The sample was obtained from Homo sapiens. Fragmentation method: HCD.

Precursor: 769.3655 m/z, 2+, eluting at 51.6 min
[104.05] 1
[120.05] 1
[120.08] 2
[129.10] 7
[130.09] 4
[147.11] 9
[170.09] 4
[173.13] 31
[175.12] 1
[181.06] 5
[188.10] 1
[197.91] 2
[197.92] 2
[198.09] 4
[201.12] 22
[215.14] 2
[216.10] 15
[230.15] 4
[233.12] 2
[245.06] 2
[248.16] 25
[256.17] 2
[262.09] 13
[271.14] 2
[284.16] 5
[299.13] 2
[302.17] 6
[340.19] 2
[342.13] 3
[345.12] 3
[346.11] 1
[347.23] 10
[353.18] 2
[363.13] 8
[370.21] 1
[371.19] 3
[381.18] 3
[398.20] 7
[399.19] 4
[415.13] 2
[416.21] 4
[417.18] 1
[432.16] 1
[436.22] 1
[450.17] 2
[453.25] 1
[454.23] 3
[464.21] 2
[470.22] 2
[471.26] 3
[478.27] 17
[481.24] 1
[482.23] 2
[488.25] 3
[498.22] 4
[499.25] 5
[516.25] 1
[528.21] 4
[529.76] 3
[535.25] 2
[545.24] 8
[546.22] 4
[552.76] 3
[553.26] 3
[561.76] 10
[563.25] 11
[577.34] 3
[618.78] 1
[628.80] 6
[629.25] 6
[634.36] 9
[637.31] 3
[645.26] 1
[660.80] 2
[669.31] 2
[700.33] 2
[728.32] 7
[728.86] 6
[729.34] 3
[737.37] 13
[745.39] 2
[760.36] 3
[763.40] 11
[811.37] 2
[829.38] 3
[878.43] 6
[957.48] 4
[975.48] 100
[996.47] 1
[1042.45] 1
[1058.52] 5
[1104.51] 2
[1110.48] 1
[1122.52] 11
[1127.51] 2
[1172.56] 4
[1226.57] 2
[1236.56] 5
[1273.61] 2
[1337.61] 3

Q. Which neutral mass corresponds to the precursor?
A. With 1.00728 as the proton mass, (m/z − 1.00728) × 2 = 1536.716 Da.

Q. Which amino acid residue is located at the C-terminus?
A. Residue: lysine (K).

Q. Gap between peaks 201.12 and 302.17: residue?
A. Taking the difference yields 101.05, in agreement with threonine (T), residue mass 101.05.

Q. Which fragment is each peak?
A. 104.05 (immonium M), 129.10 (y1-H2O), 130.09 (y1-NH3), 147.11 (y1), 173.13 (a2), 188.10 (int. TN-CO), 198.09 (int. TN-H2O), 201.12 (b2), 215.14 (int. LT), 216.10 (int. TN), 230.15 (y2-H2O), 248.16 (y2), 262.09 (int. NM[+15.9949]), 284.16 (b3-H2O), 302.17 (b3), 342.13 (int. PDE), 345.12 (int. TNM[+15.9949]-H2O), 347.23 (y3), 363.13 (int. TNM[+15.9949]), 398.20 (b4-H2O), 399.19 (b4-NH3), 416.21 (b4), 417.18 (int. EGVM), 478.27 (y4), 488.25 (y9++), 498.22 (int. PDEGV), 499.25 (b5-CH4SO), 529.76 (y10-CH4SO++), 535.25 (a5), 545.24 (b5-H2O), 546.22 (b5-NH3), 552.76 (y10-H2O++), 553.26 (y10-H2O++ isotope), 561.76 (y10++), 563.25 (b5), 577.34 (y5), 618.78 (y11++), 634.36 (y6), 637.31 (y12-CH4SO++), 660.80 (y12-NH3++), 669.31 (y12++), 737.37 (parent-CH4SO++), 745.39 (y7-H2O), 760.36 (parent-H2O++), 763.40 (y7), 878.43 (y8), 957.48 (y9-H2O), 975.48 (y9), 996.47 (b10-CH4SO), 1042.45 (b10-H2O), 1058.52 (y10-CH4SO), 1104.51 (y10-H2O), 1122.52 (y10), 1127.51 (b11-CH4SO), 1172.56 (y11-CH4SO), 1226.57 (b12-CH4SO), 1236.56 (y11), 1273.61 (y12-CH4SO), 1337.61 (y12)

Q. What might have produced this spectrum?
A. SLTNM[+15.9949]PDEGVMVTK (confidence 99%)

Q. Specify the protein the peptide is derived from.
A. Interleukin-1 receptor antagonist protein (IL1RN, P18510), residues 157 to 170.

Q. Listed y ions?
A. y1, y2, y3, y4, y5, y6, y7, y8, y9, y10, y11 and y12.

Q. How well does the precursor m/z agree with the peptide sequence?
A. The expected m/z is 769.3655, making the error 0.0 ppm.